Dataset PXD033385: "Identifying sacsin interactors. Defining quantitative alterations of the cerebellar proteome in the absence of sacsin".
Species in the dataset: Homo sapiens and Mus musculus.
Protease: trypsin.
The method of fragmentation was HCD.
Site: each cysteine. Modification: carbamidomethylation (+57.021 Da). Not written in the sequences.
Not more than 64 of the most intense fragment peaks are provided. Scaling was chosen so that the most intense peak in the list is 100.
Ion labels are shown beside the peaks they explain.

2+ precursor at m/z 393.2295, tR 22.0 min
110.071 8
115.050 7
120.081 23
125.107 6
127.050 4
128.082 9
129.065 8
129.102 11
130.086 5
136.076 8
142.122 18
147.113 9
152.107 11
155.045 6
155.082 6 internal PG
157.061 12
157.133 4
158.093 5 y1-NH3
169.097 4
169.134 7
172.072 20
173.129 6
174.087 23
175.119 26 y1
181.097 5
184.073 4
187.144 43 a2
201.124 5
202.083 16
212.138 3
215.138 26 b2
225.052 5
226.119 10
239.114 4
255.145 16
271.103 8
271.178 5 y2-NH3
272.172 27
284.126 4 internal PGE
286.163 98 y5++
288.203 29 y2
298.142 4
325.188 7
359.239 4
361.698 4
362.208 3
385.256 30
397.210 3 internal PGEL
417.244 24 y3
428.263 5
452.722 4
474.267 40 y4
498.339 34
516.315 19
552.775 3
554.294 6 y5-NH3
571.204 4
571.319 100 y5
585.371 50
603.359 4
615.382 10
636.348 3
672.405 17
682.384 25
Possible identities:
- LTPGELR (95%)
Modifications: none
Formula: C34H60N10O11
Calculated mass: 784.4443 Da
Precursor mass error: +0.2 ppm
Share of listed intensity explained: 43%
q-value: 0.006
Protein: Delphilin (Grid2ip, Q0QWG9)
Location: 904-910
Protein's organism: Mus musculus
Measured neutral mass: 784.444 Da